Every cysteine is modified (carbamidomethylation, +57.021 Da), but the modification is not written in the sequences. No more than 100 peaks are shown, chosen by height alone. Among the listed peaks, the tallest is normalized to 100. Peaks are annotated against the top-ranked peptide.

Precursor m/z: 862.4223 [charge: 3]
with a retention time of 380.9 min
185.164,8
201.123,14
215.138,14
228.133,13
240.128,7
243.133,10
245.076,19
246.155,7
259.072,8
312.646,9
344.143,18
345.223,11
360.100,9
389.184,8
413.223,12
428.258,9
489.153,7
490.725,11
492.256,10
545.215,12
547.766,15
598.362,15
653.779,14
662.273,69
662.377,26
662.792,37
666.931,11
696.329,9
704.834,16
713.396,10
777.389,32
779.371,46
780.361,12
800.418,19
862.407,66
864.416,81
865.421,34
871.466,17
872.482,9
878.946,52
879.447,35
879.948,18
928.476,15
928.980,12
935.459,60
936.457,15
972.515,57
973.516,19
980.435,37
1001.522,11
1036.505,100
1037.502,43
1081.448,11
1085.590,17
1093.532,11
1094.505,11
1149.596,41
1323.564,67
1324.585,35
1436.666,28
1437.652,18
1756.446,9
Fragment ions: 246.155 [y2 +AR]; 345.223 [y3 +V]; 492.256 [y4 +M(ox)]; 662.377 [y6 +GI]; 777.389 [y7 +D]; 864.416 [y8 +S]; 935.459 [y9 +A]; 1036.505 [y10 +T]; 1149.596 [y11 +I]; 243.133 [b2 +IE]; 779.371 [b7]; 980.435 [b9 +SN]; 490.725 [b9²⁺]; 1093.532 [b10 +I]; 1323.564 [b12 +DD]; 1436.666 [b13 +I]; 428.258 [y4-CH4SO]; 598.362 [y6-CH4SO]; 713.396 [y7-CH4SO]; 800.418 [y8-CH4SO]; 871.466 [y9-CH4SO]; 1085.590 [y11-CH4SO]; 653.779 [b12-NH3²⁺]; 215.138 [a2]; 228.133 [internal NI]; 344.143 [internal IDD]; 865.421 [y8 iso1]; 936.457 [y9 iso1]; 1037.502 [y10 iso1]
Top candidate: IENHEGVSNIDDIITASDGIM(ox)VAR, 0.99
PTMs: oxidation on M21
Mass error: +0.5 ppm
Bond coverage: 14 of 23

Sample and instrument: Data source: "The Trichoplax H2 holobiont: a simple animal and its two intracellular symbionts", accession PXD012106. Biological source: Trichoplax sp. H2. Sample conditions: material: whole animals. Peptides were produced with trypsin as the protease. Fragmentation by HCD; spectra measured on Q Exactive.